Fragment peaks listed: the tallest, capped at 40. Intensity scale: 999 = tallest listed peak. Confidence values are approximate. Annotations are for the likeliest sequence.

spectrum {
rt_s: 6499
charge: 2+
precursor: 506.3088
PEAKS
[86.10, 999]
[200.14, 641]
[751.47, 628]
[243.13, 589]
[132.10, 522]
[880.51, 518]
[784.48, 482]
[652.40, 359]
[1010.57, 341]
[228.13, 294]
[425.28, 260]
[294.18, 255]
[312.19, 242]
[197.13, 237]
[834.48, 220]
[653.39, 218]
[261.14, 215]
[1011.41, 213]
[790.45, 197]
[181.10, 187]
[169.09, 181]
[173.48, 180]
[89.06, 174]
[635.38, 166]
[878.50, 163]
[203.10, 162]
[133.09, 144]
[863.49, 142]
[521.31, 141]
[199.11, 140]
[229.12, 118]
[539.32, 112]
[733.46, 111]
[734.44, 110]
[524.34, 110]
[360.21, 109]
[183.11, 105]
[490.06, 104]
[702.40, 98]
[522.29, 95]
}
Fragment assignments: imm(L/I) 86.10, a2 200.14, b7 751.47, y2-H2O 243.13, y1 132.10, b8 880.51, y7 784.48, b6 652.40, b2 228.13, int(LPTI) 425.28, int(LPT-H2O) 294.18, int(LPT) 312.19, y2 261.14, int(PT-H2O) 181.10, b6-NH3 635.38, b8-NH3 863.49, b5-H2O 521.31, int(PT) 199.11, int(VE) 229.12, b5 539.32, b7-H2O 733.46, b7-NH3 734.44, int(PTILV) 524.34, y3 360.21, b5-NH3 522.29
Ranked matches:
* NLPTILVEI - high, 99%
PTMs: none
Elemental formula: C47H82N10O14
Share of listed intensity explained: 73%
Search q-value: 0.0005
From protein: E3 ubiquitin-protein ligase HECTD1 (HECTD1, Q9ULT8)
Location: 571-579
Protein's organism: Homo sapiens
Measured neutral mass: 1010.603 Da
Residues the ladder does not order: N1-L2, P3-I5

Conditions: The specimen is from Homo sapiens. Sample conditions: run type: fraction series; strain: SK-N-MC expressing HLA-A*02:01; material: cells; health: Ewing sarcoma; treatment: untreated; extract: HLA class I peptides (bb7.2 immunoprecipitation); fraction: 1. Data were acquired on peptides that had not been treated with a protease. For these measurements the instrument was Orbitrap Fusion.